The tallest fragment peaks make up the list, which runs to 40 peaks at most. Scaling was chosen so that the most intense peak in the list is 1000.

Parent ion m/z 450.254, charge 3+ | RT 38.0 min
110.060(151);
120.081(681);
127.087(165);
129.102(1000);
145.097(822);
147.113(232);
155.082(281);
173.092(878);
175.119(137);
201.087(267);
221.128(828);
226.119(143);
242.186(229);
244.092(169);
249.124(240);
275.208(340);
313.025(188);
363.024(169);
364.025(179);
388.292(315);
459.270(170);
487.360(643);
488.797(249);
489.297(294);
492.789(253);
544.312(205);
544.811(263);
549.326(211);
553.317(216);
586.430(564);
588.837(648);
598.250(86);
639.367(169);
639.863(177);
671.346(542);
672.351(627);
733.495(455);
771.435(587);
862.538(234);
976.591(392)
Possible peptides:
1. ATAENEFVVLKK (0.80)
2. TAAENEFVVLKK (0.15)
Ions assigned for the leading candidate:
immonium F	120.081
y1-18	129.102
a2	145.097
y1	147.113
b2-18	155.082
b2	173.092
int AE	201.087
b3-18	226.119
int LK	242.186
int EN	244.092
y2	275.208
y3	388.292
y4	487.360
y8^2	488.797
y8^2 iso1	489.297
y9-18^2	544.312
y9-18^2 iso1	544.811
y9^2	553.317
y5	586.430
y10^2	588.837
b6-18	598.250
y6	733.495
y7	862.538
y8	976.591

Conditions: The sample is from Homo sapiens. Protease for the digest: trypsin. Precursor fragmentation: HCD.